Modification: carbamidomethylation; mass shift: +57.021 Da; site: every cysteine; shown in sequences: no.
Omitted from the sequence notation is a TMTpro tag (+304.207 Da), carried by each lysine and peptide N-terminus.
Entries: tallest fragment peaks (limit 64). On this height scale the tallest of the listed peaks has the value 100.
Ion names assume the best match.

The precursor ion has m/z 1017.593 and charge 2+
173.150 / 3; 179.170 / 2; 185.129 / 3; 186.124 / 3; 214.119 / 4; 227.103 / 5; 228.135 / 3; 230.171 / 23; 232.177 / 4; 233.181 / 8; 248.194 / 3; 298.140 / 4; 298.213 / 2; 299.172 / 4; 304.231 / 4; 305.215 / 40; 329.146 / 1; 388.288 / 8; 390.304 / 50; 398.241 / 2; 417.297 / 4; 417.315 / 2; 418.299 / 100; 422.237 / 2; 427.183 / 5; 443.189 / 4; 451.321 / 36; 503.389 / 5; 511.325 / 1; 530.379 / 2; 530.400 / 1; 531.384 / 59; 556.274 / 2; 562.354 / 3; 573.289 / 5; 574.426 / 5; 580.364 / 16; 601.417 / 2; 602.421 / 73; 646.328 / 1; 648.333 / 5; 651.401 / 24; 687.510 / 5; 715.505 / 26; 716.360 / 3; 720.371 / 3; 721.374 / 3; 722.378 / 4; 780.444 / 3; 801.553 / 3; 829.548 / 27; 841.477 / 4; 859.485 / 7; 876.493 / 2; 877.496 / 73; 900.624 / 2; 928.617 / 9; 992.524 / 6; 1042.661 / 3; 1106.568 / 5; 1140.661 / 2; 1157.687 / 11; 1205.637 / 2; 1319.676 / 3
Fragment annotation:
451.321: y1 +K
580.364: y2 +E
651.401: y3 +A
780.444: y4 +E
877.496: y5 +P
992.524: y6 +D
1106.568: y7 +N
1205.637: y8 +V
1319.676: y9 +N
418.299: b1 +I
531.384: b2 +I
602.421: b3 +A
715.505: b4 +I
829.548: b5 +N
928.617: b6 +V
1042.661: b7 +N
1157.687: b8 +D
562.354: y2-H2O
859.485: y5-H2O
1140.661: b8-NH3
390.304: a1
503.389: a2
574.426: a3
687.510: a4
801.553: a5
900.624: a6
185.129: internal-IA
186.124: internal-NV-CO
214.119: internal-NV
227.103: internal-PE
228.135: internal-IN
298.140: internal-PEA
298.213: internal-IAI
299.172: internal-AIN
329.146: internal-VND
398.241: internal-AINV
427.183: internal-PEAE
443.189: internal-NVND
305.215: cleaved tag
Rank 1: IIAINVNDPEAEK
ID confidence: high
Runners-up: n/a
Modifications: only the fixed ones; Calculated monoisotopic mass: 2033.1654 Da; Backbone bonds with an ion: 12 of 12; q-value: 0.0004; From protein: inorganic diphosphatase (Ppa2, D4A830); Protein positions: 199-211; Taxon: Rattus norvegicus; Residues whose order the peaks leave open: none

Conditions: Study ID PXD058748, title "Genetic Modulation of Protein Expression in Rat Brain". Source organism: Rattus norvegicus. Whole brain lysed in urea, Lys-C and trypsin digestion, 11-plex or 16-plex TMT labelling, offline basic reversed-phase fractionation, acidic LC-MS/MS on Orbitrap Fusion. Conditions of this sample: material: whole brain. The enzyme used for digestion was trypsin. The instrument was Orbitrap Fusion, and the fragmentation method was HCD.